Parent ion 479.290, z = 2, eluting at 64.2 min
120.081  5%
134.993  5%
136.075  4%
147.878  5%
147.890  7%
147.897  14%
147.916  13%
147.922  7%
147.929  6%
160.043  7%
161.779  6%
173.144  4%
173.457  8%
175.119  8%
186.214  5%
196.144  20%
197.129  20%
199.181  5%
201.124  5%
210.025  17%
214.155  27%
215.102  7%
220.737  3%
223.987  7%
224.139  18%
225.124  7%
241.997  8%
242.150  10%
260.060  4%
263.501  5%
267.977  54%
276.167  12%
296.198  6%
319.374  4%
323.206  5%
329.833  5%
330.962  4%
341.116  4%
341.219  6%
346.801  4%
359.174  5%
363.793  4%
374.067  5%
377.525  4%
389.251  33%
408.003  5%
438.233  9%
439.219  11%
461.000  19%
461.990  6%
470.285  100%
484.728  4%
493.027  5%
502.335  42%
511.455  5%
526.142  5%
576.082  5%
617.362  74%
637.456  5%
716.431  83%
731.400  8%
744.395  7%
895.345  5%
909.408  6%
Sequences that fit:
- QLVDILTR [99%]
Chemical formula: C42H76N12O13
Explained intensity: 55%
Bond coverage: 6 of 7
From protein: Hydrogenase subunit HymB (cbdbA846, A0A916KMF7)
Position in protein: 487-494
Organism: Dehalococcoides mccartyi
Precursor neutral mass: 956.565 Da
Stretches of unproven order: Q1-L2
Ions assigned:
175.119 y(1)
214.155 a(2)
215.102 internal VD
224.139 b(2)-H2O
225.124 b(2)-NH3
242.150 b(2)
276.167 y(2)
323.206 b(3)-H2O
341.219 b(3)
389.251 y(3)
438.233 b(4)-H2O
439.219 b(4)-NH3
470.285 precursor-H2O++
502.335 y(4)
617.362 y(5)
716.431 y(6)

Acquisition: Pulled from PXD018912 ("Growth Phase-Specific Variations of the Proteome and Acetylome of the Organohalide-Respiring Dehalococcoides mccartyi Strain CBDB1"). Origin (species): Dehalococcoides mccartyi CBDB1. Recorded for this sample: strain: CBDB1; material: cells; medium: carbonate-buffered synthetic medium with acetate, hydrogen and 1,2,3-trichlorobenzene. The proteins underwent trypsin digestion.